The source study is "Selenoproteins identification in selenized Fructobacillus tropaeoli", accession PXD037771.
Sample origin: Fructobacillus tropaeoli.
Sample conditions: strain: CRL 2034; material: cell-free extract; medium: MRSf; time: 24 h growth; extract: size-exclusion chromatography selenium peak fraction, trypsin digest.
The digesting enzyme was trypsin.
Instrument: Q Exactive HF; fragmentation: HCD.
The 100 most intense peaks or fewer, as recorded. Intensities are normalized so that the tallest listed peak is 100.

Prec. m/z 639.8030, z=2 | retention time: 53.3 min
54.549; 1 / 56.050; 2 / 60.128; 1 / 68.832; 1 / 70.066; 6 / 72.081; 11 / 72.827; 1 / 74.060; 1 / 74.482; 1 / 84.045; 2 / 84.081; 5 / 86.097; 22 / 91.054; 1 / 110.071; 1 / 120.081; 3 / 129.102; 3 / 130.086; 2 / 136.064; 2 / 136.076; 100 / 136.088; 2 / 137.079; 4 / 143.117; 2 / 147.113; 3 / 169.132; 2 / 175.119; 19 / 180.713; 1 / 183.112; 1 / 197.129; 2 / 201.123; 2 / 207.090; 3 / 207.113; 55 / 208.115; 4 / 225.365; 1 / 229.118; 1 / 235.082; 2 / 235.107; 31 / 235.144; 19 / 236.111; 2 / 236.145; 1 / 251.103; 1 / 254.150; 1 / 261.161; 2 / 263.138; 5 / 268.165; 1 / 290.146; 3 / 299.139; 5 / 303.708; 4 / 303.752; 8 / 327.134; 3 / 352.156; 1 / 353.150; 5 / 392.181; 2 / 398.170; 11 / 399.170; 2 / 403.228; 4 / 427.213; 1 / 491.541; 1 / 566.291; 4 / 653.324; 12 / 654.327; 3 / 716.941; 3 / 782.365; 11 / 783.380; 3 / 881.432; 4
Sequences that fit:
1. AYYVESYLDR, confident, 99%
Calculated monoisotopic mass: 1277.5928 Da | Precursor error: -1.1 ppm | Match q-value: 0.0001 | From protein: Ribonucleoside-diphosphate reductase (FTRO_0060910, A0A3F3H4H7) | Residues: 116-125 | Species: Fructobacillus tropaeoli | Residues whose order the peaks leave open: A1-Y2
Ions assigned: 72.081 -> immonium V; 84.045 -> immonium E-H2O; 86.097 -> immonium L/I; 136.076 -> immonium Y; 137.079 -> immonium Y 13C; 175.119 -> y1; 201.123 -> VE-CO internal; 207.113 -> a2; 208.115 -> a2 13C; 229.118 -> VE internal; 235.107 -> b2; 235.144 -> YV-CO internal; 236.111 -> b2 13C; 236.145 -> YV-CO internal 13C; 251.103 -> SY internal; 263.138 -> YV internal; 290.146 -> y2; 299.139 -> YY-CO internal; 327.134 -> YY internal; 392.181 -> YVE internal; 398.170 -> b3; 399.170 -> b3 13C; 403.228 -> y3; 566.291 -> y4; 653.324 -> y5; 654.327 -> y5 13C; 782.365 -> y6; 881.432 -> y7